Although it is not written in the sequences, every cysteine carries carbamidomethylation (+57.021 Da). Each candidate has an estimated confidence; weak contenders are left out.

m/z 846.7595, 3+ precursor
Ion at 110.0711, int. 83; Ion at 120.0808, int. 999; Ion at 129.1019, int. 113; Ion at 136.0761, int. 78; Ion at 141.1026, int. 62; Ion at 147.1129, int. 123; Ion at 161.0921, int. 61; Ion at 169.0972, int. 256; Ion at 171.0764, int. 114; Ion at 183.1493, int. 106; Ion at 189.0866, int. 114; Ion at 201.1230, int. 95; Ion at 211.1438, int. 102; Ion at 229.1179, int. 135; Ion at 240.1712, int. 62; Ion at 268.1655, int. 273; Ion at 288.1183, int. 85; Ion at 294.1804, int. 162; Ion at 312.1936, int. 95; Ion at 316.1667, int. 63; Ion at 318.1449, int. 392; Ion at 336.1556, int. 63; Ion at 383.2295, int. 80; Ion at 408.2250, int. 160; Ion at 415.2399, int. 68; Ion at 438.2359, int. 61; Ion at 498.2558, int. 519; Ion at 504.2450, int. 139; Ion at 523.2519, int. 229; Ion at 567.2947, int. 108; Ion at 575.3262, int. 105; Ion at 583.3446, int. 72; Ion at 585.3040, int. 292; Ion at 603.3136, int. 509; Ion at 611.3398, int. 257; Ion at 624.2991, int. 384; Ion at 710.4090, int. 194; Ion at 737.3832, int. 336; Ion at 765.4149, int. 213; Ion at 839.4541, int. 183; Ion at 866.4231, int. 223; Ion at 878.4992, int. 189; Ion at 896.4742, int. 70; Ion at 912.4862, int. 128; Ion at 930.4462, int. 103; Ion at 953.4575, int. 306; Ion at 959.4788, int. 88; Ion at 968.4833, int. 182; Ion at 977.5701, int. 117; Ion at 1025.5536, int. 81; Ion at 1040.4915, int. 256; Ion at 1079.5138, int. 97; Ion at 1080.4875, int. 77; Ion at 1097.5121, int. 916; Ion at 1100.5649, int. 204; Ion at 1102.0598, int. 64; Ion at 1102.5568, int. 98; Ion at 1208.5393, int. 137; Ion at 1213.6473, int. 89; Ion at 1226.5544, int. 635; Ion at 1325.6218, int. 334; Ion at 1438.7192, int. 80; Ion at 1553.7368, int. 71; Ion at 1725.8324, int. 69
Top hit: STFPAVPITADIVEGSSELTDNFK
Posterior probability: 99%
PTMs: none
Matched intensity: 83%
Bonds covered: 19 of 23
Precursor neutral mass: 2537.257 Da
Residues whose order the peaks leave open: S1-T2, P4-A5, P7-I8, T9-A10
Identified fragments: 147.1129 (y1+), 294.1804 (y2+), 408.2250 (y3+), 523.2519 (y4+), 624.2991 (y5+), 737.3832 (y6+), 866.4231 (y7+), 953.4575 (y8+), 1040.4915 (y9+), 1097.5121 (y10+), 1226.5544 (y11+), 1325.6218 (y12+), 1438.7192 (y13+), 1553.7368 (y14+), 1725.8324 (y16+), 968.4833 (y18++), 1102.0598 (y21++), 189.0866 (b2+), 336.1556 (b3+), 504.2450 (b5+), 603.3136 (b6+), 1100.5649 (b11+), 1213.6473 (b12+), 129.1019 (y1-H2O+), 1080.4875 (y10-NH3+), 1208.5393 (y11-H2O+), 959.4788 (y18-H2O++), 171.0764 (b2-H2O+), 318.1449 (b3-H2O+), 585.3040 (b6-H2O+), 161.0921 (a2+), 141.1026 (internal-PA-CO), 169.0972 (internal-PA), 183.1493 (internal-PI-CO), 201.1230 (internal-DI-CO), 211.1438 (internal-PI), 229.1179 (internal-DI), 268.1655 (internal-PAV), 288.1183 (internal-TAD), 312.1936 (internal-PIT), 316.1667 (internal-FPA), 383.2295 (internal-PITA), 498.2558 (internal-PITAD), 611.3398 (internal-PITADI), 120.0808 (immonium F), 1102.5568 (y21++ isotope)

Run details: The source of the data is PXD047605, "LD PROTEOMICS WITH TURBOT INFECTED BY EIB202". The sample material stems from Scophthalmus maximus. Conditions of this sample: material: liver lipid droplets; time: 48 hours post-injection; treatment: PBS injection (control). Digestion of the proteins employed trypsin. Spectra were acquired by HCD fragmentation; the instrument was Q Exactive HF.